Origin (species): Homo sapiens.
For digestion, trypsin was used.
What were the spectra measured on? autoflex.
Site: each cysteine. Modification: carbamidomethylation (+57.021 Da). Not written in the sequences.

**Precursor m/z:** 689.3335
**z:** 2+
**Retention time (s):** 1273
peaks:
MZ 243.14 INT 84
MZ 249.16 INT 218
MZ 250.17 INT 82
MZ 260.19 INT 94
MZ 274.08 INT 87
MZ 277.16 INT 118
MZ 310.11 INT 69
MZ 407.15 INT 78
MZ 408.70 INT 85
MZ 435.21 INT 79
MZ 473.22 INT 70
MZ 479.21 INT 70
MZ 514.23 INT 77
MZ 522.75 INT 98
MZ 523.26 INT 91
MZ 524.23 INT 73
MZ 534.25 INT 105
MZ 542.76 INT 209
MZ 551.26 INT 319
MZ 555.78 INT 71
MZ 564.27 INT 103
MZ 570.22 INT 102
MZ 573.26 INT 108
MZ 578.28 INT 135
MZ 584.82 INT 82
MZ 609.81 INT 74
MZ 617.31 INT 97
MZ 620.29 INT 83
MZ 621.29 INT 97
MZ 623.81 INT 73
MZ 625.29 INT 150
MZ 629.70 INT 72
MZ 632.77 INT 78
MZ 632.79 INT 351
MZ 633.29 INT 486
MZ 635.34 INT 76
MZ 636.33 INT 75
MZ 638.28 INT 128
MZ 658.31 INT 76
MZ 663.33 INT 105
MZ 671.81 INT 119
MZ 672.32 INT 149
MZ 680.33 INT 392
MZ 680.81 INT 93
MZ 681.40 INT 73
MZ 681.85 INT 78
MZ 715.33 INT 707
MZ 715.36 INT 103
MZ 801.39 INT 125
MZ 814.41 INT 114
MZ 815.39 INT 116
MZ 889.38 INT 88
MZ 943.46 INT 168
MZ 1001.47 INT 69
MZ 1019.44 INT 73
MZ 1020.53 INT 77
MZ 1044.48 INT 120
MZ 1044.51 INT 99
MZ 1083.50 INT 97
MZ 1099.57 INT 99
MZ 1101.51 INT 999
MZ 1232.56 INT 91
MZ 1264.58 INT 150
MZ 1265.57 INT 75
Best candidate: LYGTEVHTDTNK
Assignment confidence: near certain, 99%
Error: -3.5 ppm
Share of listed intensity explained: 57%
From protein: Chloride intracellular channel protein 1 (CLIC1, O00299)
Protein positions: 68-79
Observed mass: 1376.652 Da
Peptide ends: one end was not made by the enzyme
Assigned peaks: 1101.51 is y10, 715.33 is y6, 633.29 is y11++ isotope, 680.33 is prec-H2O++, 632.79 is y11++, 551.26 is y10++, 249.16 is a2, 542.76 is y10-NH3++, 943.46 is y8, 1264.58 is y11, 578.28 is y5, 277.16 is b2, 814.41 is y7, 663.33 is b6, 564.27 is b5, 1044.51 is y9, 522.75 is y9++, 1083.50 is y10-H2O, 680.81 is prec-NH3++, 243.14 is y2-H2O, 635.34 is a6